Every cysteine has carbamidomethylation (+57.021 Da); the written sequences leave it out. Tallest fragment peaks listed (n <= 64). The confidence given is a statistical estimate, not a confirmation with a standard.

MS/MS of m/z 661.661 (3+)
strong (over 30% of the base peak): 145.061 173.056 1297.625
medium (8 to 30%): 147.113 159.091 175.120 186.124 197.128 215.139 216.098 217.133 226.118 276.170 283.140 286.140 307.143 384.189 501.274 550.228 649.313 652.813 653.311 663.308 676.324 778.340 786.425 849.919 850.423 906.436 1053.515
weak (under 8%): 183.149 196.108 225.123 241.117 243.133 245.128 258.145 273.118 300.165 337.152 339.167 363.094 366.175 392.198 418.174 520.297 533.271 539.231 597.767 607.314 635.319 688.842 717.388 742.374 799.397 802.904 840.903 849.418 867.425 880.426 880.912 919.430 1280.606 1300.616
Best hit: (+43.01)-EITNGKPFFKDINECK 99%
PTMs: carbamylation on the N-terminus
Calculated monoisotopic mass: 1981.9568 Da
Bond coverage: 10 of 15
Organism: Homo sapiens
Observed mass: 1981.961 Da
Order taken from the database: T3-K6, N13-E14
Fragment matches: 147.113 = y1; 307.143 = y2; 550.228 = y4; 663.308 = y5; 778.340 = y6; 906.436 = y7; 1297.625 = y10; 649.313 = y10++; 849.418 = y14++; 173.056 = b1; 286.140 = b2; 392.198 = b7++; 418.174 = y3-H2O; 1280.606 = y10-NH3; 840.903 = y14-NH3++; 145.061 = a1; 258.145 = a2; 186.124 = int GK; 197.128 = int IT-H2O; 215.139 = int IT; 216.098 = int TN; 217.133 = int PF-CO; 245.128 = int PF; 273.118 = int TNG; 276.170 = int FK; 300.165 = int NGK; 635.319 = int PFFKD

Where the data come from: The biological source of the sample is Homo sapiens. Digested with trypsin. The data were collected using HCD fragmentation.